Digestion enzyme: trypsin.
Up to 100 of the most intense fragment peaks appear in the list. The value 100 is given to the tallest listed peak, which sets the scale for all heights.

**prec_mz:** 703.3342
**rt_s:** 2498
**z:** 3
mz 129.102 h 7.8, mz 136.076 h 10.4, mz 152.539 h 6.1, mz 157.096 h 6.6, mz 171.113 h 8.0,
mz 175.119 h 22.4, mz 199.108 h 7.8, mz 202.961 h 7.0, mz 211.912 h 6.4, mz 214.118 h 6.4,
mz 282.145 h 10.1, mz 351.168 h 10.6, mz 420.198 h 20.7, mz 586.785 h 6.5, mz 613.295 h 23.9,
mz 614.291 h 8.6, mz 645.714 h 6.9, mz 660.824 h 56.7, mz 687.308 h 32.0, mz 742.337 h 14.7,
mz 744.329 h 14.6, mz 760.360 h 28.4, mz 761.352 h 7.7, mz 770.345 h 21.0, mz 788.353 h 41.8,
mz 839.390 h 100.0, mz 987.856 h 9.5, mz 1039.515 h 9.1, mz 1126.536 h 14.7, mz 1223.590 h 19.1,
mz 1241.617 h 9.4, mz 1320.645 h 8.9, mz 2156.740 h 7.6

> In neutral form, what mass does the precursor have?
2106.981 Da, found by subtracting 1.00728 from the m/z and multiplying the difference by 3.

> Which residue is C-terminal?
Residue: arginine (R).

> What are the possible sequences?
SRDEAQTPPSSLPESYSTR
P(correct): 99%

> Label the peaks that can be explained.
  839.390 y7
  660.824 y12 2+
  788.353 b7
  687.308 b6
  760.360 a7
  613.295 y5
  175.119 y1
  770.345 b7-H2O
  420.198 y7 2+
  1223.590 y11
  1126.536 y10
  742.337 y6
  136.076 imm. Y
  282.145 internal PPS
  1039.515 y9
  1320.645 y12
  171.113 internal TP-CO
  199.108 internal TP

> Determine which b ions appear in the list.
b6 and b7.

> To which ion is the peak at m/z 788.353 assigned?
Ion b7 is the peak at m/z 788.353: the first 7 residues (SRDEAQT), charge 1+.

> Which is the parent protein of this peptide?
Kinase subdomain-containing protein (PTSG_03118, F2U4A2, Salpingoeca rosetta), residues 601 to 619.

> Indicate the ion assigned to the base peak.
m/z: 839.390 | Ion: y7 | Description: the last 7 residues (PESYSTR), charge 1+